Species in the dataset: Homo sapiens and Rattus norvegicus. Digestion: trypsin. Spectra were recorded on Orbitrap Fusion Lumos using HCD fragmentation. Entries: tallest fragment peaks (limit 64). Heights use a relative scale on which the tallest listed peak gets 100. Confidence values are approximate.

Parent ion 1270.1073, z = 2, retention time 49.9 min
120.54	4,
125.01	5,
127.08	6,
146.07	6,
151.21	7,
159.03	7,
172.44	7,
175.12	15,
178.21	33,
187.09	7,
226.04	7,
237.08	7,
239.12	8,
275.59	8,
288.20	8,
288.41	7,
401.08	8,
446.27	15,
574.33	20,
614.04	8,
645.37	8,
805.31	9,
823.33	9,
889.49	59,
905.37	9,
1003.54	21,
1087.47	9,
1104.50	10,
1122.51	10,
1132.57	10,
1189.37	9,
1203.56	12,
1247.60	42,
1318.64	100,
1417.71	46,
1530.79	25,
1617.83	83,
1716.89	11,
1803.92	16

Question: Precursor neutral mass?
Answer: It comes to 2538.200 Da, via (m/z − 1.00728) × 2.

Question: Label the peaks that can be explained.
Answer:
175.12	y1 +R
288.20	y2 +L
446.27	y4 +SA
574.33	y5 +Q
645.37	y6 +A
889.49	y8 +PF
1003.54	y9 +N
1132.57	y10 +E
1247.60	y11 +D
1318.64	y12 +A
1417.71	y13 +V
1530.79	y14 +L
1617.83	y15 +S
1716.89	y16 +V
1803.92	y17 +S
823.33	b9
1122.51	b12 +VSL
805.31	b9-18
905.37	b10-17
1104.50	b12-18
1203.56	b13-18

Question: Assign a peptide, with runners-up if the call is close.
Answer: VSNSGGSM(+15.99)SVSLVADENPFAQSALR
Probability correct: 0.99
Could also be: none in contention

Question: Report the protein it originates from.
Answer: Gelsolin (Gsn, Q68FP1, Rattus norvegicus), residues 301 to 325.

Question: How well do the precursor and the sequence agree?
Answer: That is an error of -0.8 ppm, since the calculated m/z is 1270.1083.